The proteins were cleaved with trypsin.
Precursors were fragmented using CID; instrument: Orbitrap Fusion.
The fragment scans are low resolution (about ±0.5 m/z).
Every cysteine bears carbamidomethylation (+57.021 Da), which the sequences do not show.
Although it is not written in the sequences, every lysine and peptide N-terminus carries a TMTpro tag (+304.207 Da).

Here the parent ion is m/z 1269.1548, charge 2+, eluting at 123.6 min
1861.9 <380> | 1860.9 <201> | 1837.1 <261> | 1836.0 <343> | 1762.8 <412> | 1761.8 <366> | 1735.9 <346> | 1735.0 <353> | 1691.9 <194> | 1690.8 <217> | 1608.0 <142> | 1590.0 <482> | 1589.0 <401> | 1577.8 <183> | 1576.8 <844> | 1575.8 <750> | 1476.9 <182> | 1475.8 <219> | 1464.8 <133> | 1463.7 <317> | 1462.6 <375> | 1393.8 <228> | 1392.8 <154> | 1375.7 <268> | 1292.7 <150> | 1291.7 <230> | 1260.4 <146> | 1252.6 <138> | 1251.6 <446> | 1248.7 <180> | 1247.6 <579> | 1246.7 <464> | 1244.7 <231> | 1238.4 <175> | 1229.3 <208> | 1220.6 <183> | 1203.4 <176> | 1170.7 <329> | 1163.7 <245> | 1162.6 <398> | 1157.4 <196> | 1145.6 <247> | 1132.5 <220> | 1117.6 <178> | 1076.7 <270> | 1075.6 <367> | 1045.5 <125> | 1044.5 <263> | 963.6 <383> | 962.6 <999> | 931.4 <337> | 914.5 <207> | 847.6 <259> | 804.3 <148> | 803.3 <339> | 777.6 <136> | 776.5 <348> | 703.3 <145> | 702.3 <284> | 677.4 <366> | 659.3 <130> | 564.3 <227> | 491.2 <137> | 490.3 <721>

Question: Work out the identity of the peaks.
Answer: 490.3 y_4; 491.2 y_4 iso1; 564.3 b_3; 659.3 b_4-H2O; 677.4 b_4; 702.3 y_6; 703.3 y_6 iso1; 776.5 b_5; 777.6 b_5 iso1; 803.3 y_7; 804.3 y_7 iso1; 847.6 b_6; 914.5 y_8-NH3; 931.4 y_8; 962.6 b_7; 963.6 b_7 iso1; 1044.5 y_9; 1045.5 y_9 iso1; 1075.6 b_8; 1076.7 b_8 iso1; 1145.6 y_10; 1162.6 b_9; 1163.7 b_9 iso1; 1246.7 y_11; 1260.4 prec-H2O++; 1291.7 b_10; 1292.7 b_10 iso1; 1375.7 y_12 or b_11-NH3; 1392.8 b_11; 1462.6 y_13; 1463.7 y_13 iso1; 1475.8 b_12-H2O; 1476.9 b_12-H2O iso1; 1575.8 y_14; 1576.8 y_14 iso1; 1690.8 y_15; 1691.9 y_15 iso1; 1735.0 b_14; 1735.9 b_14 iso1; 1761.8 y_16; 1762.8 y_16 iso1; 1836.0 b_15; 1837.1 b_15 iso1; 1860.9 y_17

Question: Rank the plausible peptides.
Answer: SATIVADLSETTIQTPDGEER
Reliability: confident

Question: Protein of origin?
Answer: Aladin (AAAS, Q9NRG9), residues 374 to 394.

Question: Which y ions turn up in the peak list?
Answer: y4, y6, y7, y8, y9, y10, y11, y13, y14, y15, y16 and y17.

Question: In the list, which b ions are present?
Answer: b3, b4, b5, b6, b7, b8, b9, b10, b11, b14 and b15.

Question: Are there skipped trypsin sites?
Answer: None were missed.